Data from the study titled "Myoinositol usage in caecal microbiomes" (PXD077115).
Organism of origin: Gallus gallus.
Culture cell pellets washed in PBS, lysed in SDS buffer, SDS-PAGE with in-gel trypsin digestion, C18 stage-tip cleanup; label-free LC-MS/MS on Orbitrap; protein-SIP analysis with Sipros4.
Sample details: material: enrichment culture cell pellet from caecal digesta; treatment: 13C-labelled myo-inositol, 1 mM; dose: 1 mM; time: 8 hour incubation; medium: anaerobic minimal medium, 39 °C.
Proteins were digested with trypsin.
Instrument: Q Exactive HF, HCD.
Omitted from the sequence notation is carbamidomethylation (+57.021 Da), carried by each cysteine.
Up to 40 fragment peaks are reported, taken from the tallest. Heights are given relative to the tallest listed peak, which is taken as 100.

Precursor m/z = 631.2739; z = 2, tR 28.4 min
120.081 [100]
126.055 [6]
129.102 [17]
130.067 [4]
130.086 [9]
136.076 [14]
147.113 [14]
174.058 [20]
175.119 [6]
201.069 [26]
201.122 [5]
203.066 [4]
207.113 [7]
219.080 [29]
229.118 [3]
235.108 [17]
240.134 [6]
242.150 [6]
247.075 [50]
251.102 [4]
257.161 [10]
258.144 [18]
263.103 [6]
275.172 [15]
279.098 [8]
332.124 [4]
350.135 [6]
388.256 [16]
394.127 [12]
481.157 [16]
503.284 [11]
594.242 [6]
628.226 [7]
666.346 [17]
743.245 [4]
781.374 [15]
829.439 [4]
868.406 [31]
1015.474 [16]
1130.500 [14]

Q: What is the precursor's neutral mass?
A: By the relation M = (m/z − 1.00728) × 2, M is 1260.533 Da.

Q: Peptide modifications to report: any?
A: No, there is none to report.

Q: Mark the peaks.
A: 120.081 imm(F); 247.075 b2; 868.406 y7; 219.080 a2; 258.144 y2-NH3; 235.108 int. FS; 129.102 y1-H2O; 666.346 y5; 1015.474 y8; 388.256 y3; 481.157 int. SDYD; 781.374 y6; 275.172 y2; 1130.500 y9; 136.076 imm(Y); 147.113 y1; 394.127 int. DYD; 503.284 y4; 257.161 y2-H2O; 130.086 y1-NH3; 279.098 int. DY; 207.113 int. FS-CO; 350.135 int. DFS; 242.150 int. LQ; 263.103 int. DF; 201.122 int. DL-CO; 332.124 int. DFS-H2O; 203.066 int. SD; 251.102 int. DY-CO; 229.118 int. DL

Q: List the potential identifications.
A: MDFSDYDLQK
Match probability: 0.99
Next best: nothing close

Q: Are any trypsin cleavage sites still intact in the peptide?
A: Zero.

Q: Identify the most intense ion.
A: m/z 120.081 corresponds to imm(F), i.e. the immonium ion of phenylalanine.

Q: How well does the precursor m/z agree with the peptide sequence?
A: Error in ppm: 0.0 (calculated m/z 631.2739).